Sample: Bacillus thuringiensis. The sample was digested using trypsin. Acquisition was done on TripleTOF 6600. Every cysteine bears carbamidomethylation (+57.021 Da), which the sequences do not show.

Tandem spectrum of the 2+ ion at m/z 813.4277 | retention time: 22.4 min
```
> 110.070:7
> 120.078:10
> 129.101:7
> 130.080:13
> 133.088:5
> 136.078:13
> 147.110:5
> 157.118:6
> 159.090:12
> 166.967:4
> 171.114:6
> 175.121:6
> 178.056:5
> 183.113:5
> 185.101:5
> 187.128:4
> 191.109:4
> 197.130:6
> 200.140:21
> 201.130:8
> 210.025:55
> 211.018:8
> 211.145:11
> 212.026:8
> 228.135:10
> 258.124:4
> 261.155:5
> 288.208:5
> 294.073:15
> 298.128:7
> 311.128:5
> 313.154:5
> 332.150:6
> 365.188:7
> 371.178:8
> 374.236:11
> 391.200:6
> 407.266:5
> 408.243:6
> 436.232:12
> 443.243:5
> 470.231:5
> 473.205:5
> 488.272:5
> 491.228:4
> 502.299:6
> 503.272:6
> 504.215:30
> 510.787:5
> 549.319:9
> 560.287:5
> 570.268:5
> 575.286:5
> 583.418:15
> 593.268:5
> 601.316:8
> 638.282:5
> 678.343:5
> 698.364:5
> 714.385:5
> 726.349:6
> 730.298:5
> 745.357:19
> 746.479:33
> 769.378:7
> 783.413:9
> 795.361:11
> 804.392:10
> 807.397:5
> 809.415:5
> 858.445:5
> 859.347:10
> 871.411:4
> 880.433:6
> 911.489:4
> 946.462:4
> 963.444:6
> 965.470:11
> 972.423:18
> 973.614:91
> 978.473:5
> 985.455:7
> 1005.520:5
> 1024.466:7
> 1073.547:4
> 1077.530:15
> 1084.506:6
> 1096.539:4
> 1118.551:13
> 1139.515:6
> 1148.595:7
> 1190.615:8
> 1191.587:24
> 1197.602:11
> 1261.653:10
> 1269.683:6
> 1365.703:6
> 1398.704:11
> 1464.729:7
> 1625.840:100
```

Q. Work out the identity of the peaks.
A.
y1+	147.110
y2+	261.155
y3+	374.236
y9+	1077.530
y10+	1190.615
y11+	1261.653
y12+	1398.704
b2+	171.114
b3+	228.135
b4+	365.188
b5+	436.232
b6+	549.319
b8+	807.397
b11+	1139.515
b11++	570.268
b13+	1365.703
y1-H2O+	129.101
a3+	200.140
prec+	1625.840
Imm-H	110.070

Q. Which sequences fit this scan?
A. GIGHAIEEACTLLNK
Conf.: very likely

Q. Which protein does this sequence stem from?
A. ParM/StbA family protein (BM74_29785, A0A2B3NNM3), residues 266 to 280; number of other genes with the same peptide: 2.

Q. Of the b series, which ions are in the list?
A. b2, b3, b4, b5, b6, b8, b11 and b13.